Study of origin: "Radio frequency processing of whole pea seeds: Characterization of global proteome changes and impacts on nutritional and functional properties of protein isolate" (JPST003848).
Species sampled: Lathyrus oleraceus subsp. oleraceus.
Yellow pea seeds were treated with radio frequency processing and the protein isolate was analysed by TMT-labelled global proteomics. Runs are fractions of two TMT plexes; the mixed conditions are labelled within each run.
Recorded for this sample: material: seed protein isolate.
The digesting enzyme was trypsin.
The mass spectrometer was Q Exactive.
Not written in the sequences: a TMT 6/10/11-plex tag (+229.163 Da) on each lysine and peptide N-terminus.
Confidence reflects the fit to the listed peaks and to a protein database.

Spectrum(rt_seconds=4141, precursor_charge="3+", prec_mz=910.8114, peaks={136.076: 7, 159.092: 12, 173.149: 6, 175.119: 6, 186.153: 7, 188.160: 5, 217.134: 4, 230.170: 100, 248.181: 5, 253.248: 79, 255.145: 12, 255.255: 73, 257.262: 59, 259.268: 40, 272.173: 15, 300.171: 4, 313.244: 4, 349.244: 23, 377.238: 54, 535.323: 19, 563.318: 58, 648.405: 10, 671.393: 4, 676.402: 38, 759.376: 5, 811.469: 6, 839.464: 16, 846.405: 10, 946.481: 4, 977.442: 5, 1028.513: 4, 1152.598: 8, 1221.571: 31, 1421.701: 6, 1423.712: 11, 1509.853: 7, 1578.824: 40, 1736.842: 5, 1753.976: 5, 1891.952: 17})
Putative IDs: {"FWIYPTDKPFMSGSNTQPR": "99%"}
Modifications: only the fixed ones; Theoretical neutral mass: 2729.4041 Da; Share of listed intensity explained: 63%; Backbone bonds with an ion: 11 of 18; Protein: Alginate lyase 2 domain-containing protein (KIW84_052050, A0A9D4WR29); Protein's organism: Pisum sativum; Neutral mass: 2729.412 Da
Annotated peaks: 136.076 (imm(Y)) | 159.092 (imm(W)) | 175.119 (y1) | 230.170 (whole tag) | 255.145 (y2-NH3) | 272.173 (y2) | 300.171 (int WI) | 349.244 (a1) | 377.238 (b1) | 535.323 (a2) | 563.318 (b2) | 648.405 (a3) | 671.393 (int PTDK) | 676.402 (b3) | 759.376 (y7) | 811.469 (a4) | 839.464 (b4) | 846.405 (y8) | 946.481 (y15++) | 977.442 (y9) | 1152.598 (b7) | 1221.571 (y11) | 1509.853 (b8) | 1578.824 (y12) | 1753.976 (b10) | 1891.952 (y15)